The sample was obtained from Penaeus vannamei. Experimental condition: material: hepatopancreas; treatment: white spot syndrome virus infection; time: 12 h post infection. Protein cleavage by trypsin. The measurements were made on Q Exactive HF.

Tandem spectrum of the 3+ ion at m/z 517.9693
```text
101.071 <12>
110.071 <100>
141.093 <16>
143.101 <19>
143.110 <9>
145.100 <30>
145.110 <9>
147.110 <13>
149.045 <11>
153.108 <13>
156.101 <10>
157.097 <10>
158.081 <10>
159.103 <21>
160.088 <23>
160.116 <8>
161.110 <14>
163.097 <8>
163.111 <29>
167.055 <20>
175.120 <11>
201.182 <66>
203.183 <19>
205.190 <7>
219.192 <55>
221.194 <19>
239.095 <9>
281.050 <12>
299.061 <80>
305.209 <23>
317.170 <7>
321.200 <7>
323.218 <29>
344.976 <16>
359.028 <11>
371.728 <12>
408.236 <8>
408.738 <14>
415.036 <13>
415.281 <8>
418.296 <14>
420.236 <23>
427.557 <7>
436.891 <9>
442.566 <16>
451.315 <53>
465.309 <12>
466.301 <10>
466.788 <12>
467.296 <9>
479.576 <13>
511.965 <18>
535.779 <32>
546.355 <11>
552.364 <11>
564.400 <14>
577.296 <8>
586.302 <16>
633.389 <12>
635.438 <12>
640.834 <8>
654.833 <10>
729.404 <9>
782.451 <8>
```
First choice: [+304.2054]-IQSHTQ[+0.9840]TK[+304.2054]
Probability: 75%
Precursor neutral mass: 1550.886 Da
Interpreted peaks: 101.071 immonium Q | 110.071 immonium H | 418.296 b1+ | 451.315 y1+ | 511.965 precursor-H2O+++ | 546.355 b2+ | 552.364 y2+ | 633.389 b3+ | 782.451 y4+